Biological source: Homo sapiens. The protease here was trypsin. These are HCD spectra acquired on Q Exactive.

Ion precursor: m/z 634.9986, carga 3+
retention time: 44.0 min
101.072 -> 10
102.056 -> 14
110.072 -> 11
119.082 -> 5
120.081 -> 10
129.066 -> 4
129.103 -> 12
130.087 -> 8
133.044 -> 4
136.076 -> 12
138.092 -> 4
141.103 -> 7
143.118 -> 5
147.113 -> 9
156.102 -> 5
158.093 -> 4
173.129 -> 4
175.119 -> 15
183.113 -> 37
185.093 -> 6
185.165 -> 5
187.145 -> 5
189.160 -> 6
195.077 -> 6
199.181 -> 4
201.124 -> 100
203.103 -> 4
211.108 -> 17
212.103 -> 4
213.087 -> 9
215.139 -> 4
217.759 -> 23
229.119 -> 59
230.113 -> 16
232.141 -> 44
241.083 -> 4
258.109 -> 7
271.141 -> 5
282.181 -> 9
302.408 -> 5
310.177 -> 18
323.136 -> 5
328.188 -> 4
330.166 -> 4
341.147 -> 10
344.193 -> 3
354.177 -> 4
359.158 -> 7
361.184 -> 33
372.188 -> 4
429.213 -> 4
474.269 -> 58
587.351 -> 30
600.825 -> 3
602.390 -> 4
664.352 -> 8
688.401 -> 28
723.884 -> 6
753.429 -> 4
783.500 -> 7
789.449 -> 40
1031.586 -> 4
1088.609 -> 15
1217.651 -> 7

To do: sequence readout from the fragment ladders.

Charge 3+ and m/z 634.9986 put the neutral mass of the precursor at 1901.974 Da.

y series, C-terminal residue first, counted from water plus a proton (19.018):
y1 175.119: +156.101 = R
y2 232.141: +57.022 = G
y3 361.184: +129.043 = E
y4 474.269: +113.085 = L/I
y5 587.351: +113.082 = L/I
y6 688.401: +101.050 = T
y7 789.449: +101.048 = T
y(n) 1031.586: +242.137 = perhaps E + L/I, or K + N (order unknown)
y(n) 1088.609: +57.023 = G
y(n) 1217.651: +129.042 = E
What is left from the last y ion to MH+: 685.33 = a stretch that the mass alone does not identify

The b ions, taken from the N-terminus, build up from a proton (1.007):
b2 229.119: +228.112 = perhaps D + L/I, or E + V, or M + P (order unknown)
b3 328.188: +99.069 = V

From b 328.188, y 1217.651 and the neutral mass: 358.15 = a stretch that the mass alone does not identify

Partial sequence: <gap 228.112>V<gap 358.15>EG<gap 242.137>TTLLEGR. Any L could be I.

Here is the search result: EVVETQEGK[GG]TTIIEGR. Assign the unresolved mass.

EV weighs 228.111, for the gap of 228.112.
ETQ weighs 358.149, for the gap of 358.15.
K[GG] weighs 242.138, for the gap of 242.137.
Calculated mass 1901.969 Da; observed 1901.974 Da.

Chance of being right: 99%
Peaks accounted for:
m/z 175.119: y1
m/z 232.141: y2
m/z 361.184: y3
m/z 474.269: y4
m/z 587.351: y5
m/z 688.401: y6
m/z 789.449: y7
m/z 1031.586: y8
m/z 1088.609: y9
m/z 1217.651: y10
m/z 723.884: y12^2
m/z 229.119: b2
m/z 328.188: b3
m/z 158.093: y1-17
m/z 664.352: y11-18^2
m/z 211.108: b2-18
m/z 310.177: b3-18
m/z 102.056: a1
m/z 201.124: a2
m/z 185.093: int. TT-18
m/z 187.145: int. TI-28
m/z 203.103: int. TT
m/z 212.103: int. TQ-18
m/z 215.139: int. TI
m/z 230.113: int. TQ
m/z 258.109: int. QE
m/z 330.166: int. VET
m/z 341.147: int. ETQ-18
m/z 344.193: int. K[GG]T
m/z 359.158: int. ETQ
m/z 429.213: int. EGK[GG]
m/z 101.072: Imm-Q